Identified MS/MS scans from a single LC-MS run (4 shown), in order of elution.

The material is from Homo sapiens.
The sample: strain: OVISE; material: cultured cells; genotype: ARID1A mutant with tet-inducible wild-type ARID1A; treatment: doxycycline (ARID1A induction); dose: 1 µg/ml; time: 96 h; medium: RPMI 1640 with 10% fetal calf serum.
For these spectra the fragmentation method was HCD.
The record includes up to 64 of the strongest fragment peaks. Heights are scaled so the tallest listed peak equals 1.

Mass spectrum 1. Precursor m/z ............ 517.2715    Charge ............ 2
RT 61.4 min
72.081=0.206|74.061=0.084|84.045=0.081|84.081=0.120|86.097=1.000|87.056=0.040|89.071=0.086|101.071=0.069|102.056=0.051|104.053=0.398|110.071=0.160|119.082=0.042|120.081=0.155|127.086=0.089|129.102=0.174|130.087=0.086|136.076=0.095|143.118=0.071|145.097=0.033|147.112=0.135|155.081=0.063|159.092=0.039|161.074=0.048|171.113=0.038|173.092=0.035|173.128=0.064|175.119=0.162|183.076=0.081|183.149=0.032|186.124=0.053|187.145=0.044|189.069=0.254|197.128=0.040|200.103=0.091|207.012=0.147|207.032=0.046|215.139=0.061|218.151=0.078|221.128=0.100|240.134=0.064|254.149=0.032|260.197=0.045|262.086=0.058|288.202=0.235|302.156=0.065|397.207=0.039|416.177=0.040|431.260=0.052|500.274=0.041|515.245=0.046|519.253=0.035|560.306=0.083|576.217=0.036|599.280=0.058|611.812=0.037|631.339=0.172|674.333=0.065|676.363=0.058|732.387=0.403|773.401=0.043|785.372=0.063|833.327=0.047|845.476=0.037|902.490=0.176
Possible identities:
* MGITAENVAK [almost certain]
Precursor error: +1.0 ppm
Bond coverage: 8 of 9
Interpreted peaks:
72.081=0.206 "immonium V"|74.061=0.084 "immonium T"|84.045=0.081 "immonium E-H2O"|84.081=0.120 "immonium K-NH3"|86.097=1.000 "immonium L/I"|87.056=0.040 "immonium N"|89.071=0.086 "none"|101.071=0.069 "none"|102.056=0.051 "immonium E"|104.053=0.398 "immonium M"|110.071=0.160 "none"|119.082=0.042 "none"|120.081=0.155 "none"|127.086=0.089 "none"|129.102=0.174 "y1-H2O"|130.087=0.086 "y1-NH3"|136.076=0.095 "none"|143.118=0.071 "internal-GI-CO"|145.097=0.033 "internal-TA-CO"|147.112=0.135 "y1"|155.081=0.063 "internal-TA-H2O"|159.092=0.039 "none"|161.074=0.048 "a2"|171.113=0.038 "internal-GI"|173.092=0.035 "internal-TA"|173.128=0.064 "none"|175.119=0.162 "none"|183.076=0.081 "none"|183.149=0.032 "none"|186.124=0.053 "none"|187.145=0.044 "internal-IT-CO"|189.069=0.254 "b2"|197.128=0.040 "internal-IT-H2O"|200.103=0.091 "none"|207.012=0.147 "none"|207.032=0.046 "none"|215.139=0.061 "internal-IT"|218.151=0.078 "y2"|221.128=0.100 "none"|240.134=0.064 "none"|254.149=0.032 "none"|260.197=0.045 "none"|262.086=0.058 "none"|288.202=0.235 "none"|302.156=0.065 "b3"|397.207=0.039 "none"|416.177=0.040 "internal-TAEN"|431.260=0.052 "y4"|500.274=0.041 "none"|515.245=0.046 "none"|519.253=0.035 "none"|560.306=0.083 "y5"|576.217=0.036 "none"|599.280=0.058 "none"|611.812=0.037 "none"|631.339=0.172 "y6"|674.333=0.065 "none"|676.363=0.058 "none"|732.387=0.403 "y7"|773.401=0.043 "none"|785.372=0.063 "none"|833.327=0.047 "none"|845.476=0.037 "y8"|902.490=0.176 "y9"

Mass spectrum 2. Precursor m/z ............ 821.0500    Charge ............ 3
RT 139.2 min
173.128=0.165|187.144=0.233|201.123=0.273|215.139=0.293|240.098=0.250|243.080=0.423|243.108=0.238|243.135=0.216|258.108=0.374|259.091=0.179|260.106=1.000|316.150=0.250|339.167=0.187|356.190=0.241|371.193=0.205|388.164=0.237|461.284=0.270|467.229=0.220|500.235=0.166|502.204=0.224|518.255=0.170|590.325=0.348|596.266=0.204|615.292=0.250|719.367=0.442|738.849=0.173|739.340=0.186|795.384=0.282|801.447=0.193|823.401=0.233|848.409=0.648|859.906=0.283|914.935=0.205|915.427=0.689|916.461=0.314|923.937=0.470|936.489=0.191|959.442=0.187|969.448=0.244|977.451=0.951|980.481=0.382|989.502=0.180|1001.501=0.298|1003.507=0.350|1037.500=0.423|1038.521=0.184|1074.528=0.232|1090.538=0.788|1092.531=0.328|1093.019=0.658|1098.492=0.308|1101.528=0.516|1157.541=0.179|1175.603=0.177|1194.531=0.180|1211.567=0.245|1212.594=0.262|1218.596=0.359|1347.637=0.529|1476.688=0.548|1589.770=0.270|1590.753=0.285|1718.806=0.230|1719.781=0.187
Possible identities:
* MQQNIQELEEQLEEEESARQ [highly likely]
Precursor error: +8.4 ppm
Bond coverage: 7 of 19
Interpreted peaks:
173.128=0.165 "none"|187.144=0.233 "none"|201.123=0.273 "none"|215.139=0.293 "none"|240.098=0.250 "none"|243.080=0.423 "b2-NH3"|243.108=0.238 "none"|243.135=0.216 "none"|258.108=0.374 "none"|259.091=0.179 "none"|260.106=1.000 "b2"|316.150=0.250 "none"|339.167=0.187 "none"|356.190=0.241 "none"|371.193=0.205 "internal-IQE"|388.164=0.237 "b3"|461.284=0.270 "none"|467.229=0.220 "none"|500.235=0.166 "internal-QELE"|502.204=0.224 "b4"|518.255=0.170 "none"|590.325=0.348 "none"|596.266=0.204 "none"|615.292=0.250 "b5"|719.367=0.442 "none"|738.849=0.173 "none"|739.340=0.186 "none"|795.384=0.282 "y13 2+"|801.447=0.193 "none"|823.401=0.233 "none"|848.409=0.648 "none"|859.906=0.283 "y14 2+"|914.935=0.205 "y15-H2O 2+"|915.427=0.689 "y15-NH3 2+"|916.461=0.314 "none"|923.937=0.470 "y15 2+"|936.489=0.191 "none"|959.442=0.187 "none"|969.448=0.244 "none"|977.451=0.951 "none"|980.481=0.382 "y16 2+"|989.502=0.180 "none"|1001.501=0.298 "none"|1003.507=0.350 "none"|1037.500=0.423 "y17 2+"|1038.521=0.184 "none"|1074.528=0.232 "none"|1090.538=0.788 "none"|1092.531=0.328 "y18-H2O 2+"|1093.019=0.658 "y18-NH3 2+"|1098.492=0.308 "none"|1101.528=0.516 "y18 2+"|1157.541=0.179 "none"|1175.603=0.177 "none"|1194.531=0.180 "none"|1211.567=0.245 "none"|1212.594=0.262 "none"|1218.596=0.359 "none"|1347.637=0.529 "y11"|1476.688=0.548 "none"|1589.770=0.270 "y13"|1590.753=0.285 "none"|1718.806=0.230 "y14"|1719.781=0.187 "none"

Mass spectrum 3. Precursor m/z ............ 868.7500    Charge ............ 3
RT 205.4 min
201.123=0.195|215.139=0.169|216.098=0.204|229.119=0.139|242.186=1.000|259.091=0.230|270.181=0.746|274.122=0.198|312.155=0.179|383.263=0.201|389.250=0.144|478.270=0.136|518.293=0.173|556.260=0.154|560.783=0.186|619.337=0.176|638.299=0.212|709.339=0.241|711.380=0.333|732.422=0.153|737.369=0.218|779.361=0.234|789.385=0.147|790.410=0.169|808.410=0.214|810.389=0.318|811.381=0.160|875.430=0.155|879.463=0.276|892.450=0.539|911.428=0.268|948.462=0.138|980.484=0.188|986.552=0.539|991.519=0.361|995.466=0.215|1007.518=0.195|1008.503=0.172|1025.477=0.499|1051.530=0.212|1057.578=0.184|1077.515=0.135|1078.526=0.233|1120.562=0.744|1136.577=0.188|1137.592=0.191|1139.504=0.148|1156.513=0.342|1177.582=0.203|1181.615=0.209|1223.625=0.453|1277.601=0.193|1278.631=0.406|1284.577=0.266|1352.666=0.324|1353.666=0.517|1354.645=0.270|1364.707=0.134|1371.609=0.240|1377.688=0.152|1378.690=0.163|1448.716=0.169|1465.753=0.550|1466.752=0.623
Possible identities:
* EALAAHDALVELSGAMNTTAC(cam)SLMK [almost certain]
Precursor error: -4.3 ppm
Bond coverage: 14 of 24
Interpreted peaks:
201.123=0.195 "none"|215.139=0.169 "none"|216.098=0.204 "internal-SGA"|229.119=0.139 "none"|242.186=1.000 "none"|259.091=0.230 "none"|270.181=0.746 "none"|274.122=0.198 "none"|312.155=0.179 "none"|383.263=0.201 "none"|389.250=0.144 "none"|478.270=0.136 "y4"|518.293=0.173 "none"|556.260=0.154 "none"|560.783=0.186 "b11 2+"|619.337=0.176 "none"|638.299=0.212 "y5"|709.339=0.241 "y6"|711.380=0.333 "none"|732.422=0.153 "none"|737.369=0.218 "none"|779.361=0.234 "b8"|789.385=0.147 "none"|790.410=0.169 "none"|808.410=0.214 "none"|810.389=0.318 "y7"|811.381=0.160 "none"|875.430=0.155 "none"|879.463=0.276 "none"|892.450=0.539 "b9"|911.428=0.268 "y8"|948.462=0.138 "b19 2+"|980.484=0.188 "none"|986.552=0.539 "none"|991.519=0.361 "b10"|995.466=0.215 "none"|1007.518=0.195 "none"|1008.503=0.172 "none"|1025.477=0.499 "y9"|1051.530=0.212 "none"|1057.578=0.184 "none"|1077.515=0.135 "none"|1078.526=0.233 "none"|1120.562=0.744 "b11"|1136.577=0.188 "none"|1137.592=0.191 "none"|1139.504=0.148 "y10-NH3"|1156.513=0.342 "y10"|1177.582=0.203 "none"|1181.615=0.209 "none"|1223.625=0.453 "none"|1277.601=0.193 "none"|1278.631=0.406 "none"|1284.577=0.266 "y12"|1352.666=0.324 "none"|1353.666=0.517 "none"|1354.645=0.270 "none"|1364.707=0.134 "none"|1371.609=0.240 "y13"|1377.688=0.152 "b14"|1378.690=0.163 "b14 isotope"|1448.716=0.169 "b15"|1465.753=0.550 "none"|1466.752=0.623 "none"

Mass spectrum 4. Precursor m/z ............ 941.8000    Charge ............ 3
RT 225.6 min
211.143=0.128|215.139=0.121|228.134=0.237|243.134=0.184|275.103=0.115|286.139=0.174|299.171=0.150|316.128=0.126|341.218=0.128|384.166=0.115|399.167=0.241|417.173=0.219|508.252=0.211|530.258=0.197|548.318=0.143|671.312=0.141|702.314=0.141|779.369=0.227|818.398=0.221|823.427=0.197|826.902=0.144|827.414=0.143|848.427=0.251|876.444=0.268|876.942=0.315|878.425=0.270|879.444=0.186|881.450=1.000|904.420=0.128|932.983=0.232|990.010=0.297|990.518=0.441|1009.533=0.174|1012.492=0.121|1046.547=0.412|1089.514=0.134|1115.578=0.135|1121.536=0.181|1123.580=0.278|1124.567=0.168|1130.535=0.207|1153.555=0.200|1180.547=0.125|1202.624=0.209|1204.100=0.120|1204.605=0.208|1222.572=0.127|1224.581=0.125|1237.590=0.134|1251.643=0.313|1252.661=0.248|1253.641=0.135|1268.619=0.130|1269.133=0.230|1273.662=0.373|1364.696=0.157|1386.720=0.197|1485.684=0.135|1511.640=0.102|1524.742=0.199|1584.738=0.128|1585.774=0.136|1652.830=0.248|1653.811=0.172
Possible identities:
* (ac)-DLENAFLNLVQC(cam)IQNKPLYFADR [highly likely]
Precursor error: -9.9 ppm
Bond coverage: 12 of 22
Interpreted peaks:
211.143=0.128 "none"|215.139=0.121 "none"|228.134=0.237 "none"|243.134=0.184 "a2"|275.103=0.115 "none"|286.139=0.174 "none"|299.171=0.150 "none"|316.128=0.126 "none"|341.218=0.128 "internal-LNL"|384.166=0.115 "none"|399.167=0.241 "none"|417.173=0.219 "none"|508.252=0.211 "y4"|530.258=0.197 "none"|548.318=0.143 "none"|671.312=0.141 "y5"|702.314=0.141 "none"|779.369=0.227 "none"|818.398=0.221 "y13-NH3 2+"|823.427=0.197 "none"|826.902=0.144 "y13 2+"|827.414=0.143 "none"|848.427=0.251 "none"|876.444=0.268 "y14 2+"|876.942=0.315 "y14 2+ isotope"|878.425=0.270 "none"|879.444=0.186 "none"|881.450=1.000 "y7"|904.420=0.128 "none"|932.983=0.232 "y15 2+"|990.010=0.297 "y16 2+"|990.518=0.441 "y16 2+ isotope"|1009.533=0.174 "y8"|1012.492=0.121 "none"|1046.547=0.412 "y17 2+"|1089.514=0.134 "none"|1115.578=0.135 "none"|1121.536=0.181 "none"|1123.580=0.278 "y9"|1124.567=0.168 "none"|1130.535=0.207 "none"|1153.555=0.200 "none"|1180.547=0.125 "none"|1202.624=0.209 "none"|1204.100=0.120 "y20-NH3 2+"|1204.605=0.208 "y20-NH3 2+ isotope"|1222.572=0.127 "none"|1224.581=0.125 "none"|1237.590=0.134 "none"|1251.643=0.313 "y10"|1252.661=0.248 "none"|1253.641=0.135 "none"|1268.619=0.130 "y21-NH3 2+"|1269.133=0.230 "none"|1273.662=0.373 "none"|1364.696=0.157 "none"|1386.720=0.197 "none"|1485.684=0.135 "none"|1511.640=0.102 "none"|1524.742=0.199 "y12"|1584.738=0.128 "none"|1585.774=0.136 "none"|1652.830=0.248 "y13"|1653.811=0.172 "none"